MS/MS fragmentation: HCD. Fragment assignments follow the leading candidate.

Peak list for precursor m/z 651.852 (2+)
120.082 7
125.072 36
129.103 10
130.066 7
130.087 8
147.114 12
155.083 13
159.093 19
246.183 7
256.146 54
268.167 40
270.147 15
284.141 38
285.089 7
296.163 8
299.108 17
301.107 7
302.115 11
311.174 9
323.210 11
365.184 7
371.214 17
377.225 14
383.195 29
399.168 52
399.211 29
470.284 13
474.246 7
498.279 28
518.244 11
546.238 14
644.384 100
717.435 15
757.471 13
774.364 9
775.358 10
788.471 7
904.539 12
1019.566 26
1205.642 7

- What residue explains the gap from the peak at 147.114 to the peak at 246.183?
  Taking the difference yields 99.069, in agreement with valine (V), residue mass 99.068.

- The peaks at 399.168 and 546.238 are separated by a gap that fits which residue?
  Delta = 147.070; match: phenylalanine (F) (residue mass 147.068).

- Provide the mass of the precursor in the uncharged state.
  The calculation (m/z − 1.00728) × 2 returns 1301.689 Da.

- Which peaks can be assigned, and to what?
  [(147.114, "y1"), (246.183, "y2"), (377.225, "y3"), (644.384, "y6"), (757.471, "y7"), (904.539, "y8"), (1019.566, "y9"), (1205.642, "y10"), (284.141, "b2"), (399.168, "b3"), (546.238, "b4"), (129.103, "y1-H2O"), (130.087, "y1-NH3"), (256.146, "a2"), (518.244, "a4"), (155.083, "int. PG"), (268.167, "int. LPG"), (302.115, "int. WD"), (399.211, "int. PGLM"), (498.279, "int. PGLMV"), (120.082, "imm. F"), (159.093, "imm. W")]

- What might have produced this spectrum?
  PWDFLPGLMVK, probability 99%

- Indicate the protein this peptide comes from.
  Neuronal PAS domain-containing protein 1 (NPAS1, Q99742), residues 25 to 35.

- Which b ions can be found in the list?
  b2, b3 and b4.

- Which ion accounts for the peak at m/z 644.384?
  That peak, m/z 644.384, is y6: the last 6 residues (PGLMVK), charge 1+.